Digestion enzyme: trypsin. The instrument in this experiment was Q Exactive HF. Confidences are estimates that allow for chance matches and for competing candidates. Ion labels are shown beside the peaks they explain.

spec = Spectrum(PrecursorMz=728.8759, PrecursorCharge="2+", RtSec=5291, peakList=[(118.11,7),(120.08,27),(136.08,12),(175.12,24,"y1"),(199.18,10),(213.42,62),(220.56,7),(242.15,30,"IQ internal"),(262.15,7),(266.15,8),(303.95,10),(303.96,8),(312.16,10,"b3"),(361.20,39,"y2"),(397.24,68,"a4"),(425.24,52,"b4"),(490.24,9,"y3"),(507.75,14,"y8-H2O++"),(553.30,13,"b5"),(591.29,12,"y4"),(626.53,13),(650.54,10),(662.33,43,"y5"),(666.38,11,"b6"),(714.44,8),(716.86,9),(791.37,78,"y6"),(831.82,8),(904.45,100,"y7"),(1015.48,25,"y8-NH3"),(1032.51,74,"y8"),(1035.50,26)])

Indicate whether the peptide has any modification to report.
Yes, report cyclisation to pyroglutamate on the N-terminus.

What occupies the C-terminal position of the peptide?
Arginine, symbol R.

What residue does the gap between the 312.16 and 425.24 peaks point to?
The gap equals 113.08 and corresponds to leucine or isoleucine (L/I), which has a residue mass of 113.08.

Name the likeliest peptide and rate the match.
* [Gln->pyro-Glu]-QSLIQLEATEWR - almost certain

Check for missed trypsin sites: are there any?
Zero missed sites.

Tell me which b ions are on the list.
b3, b4, b5 and b6.

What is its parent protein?
Phostensin (Ppp1r18, Q8BQ30), residues 251 to 262.

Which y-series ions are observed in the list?
y1, y2, y3, y4, y5, y6, y7 and y8.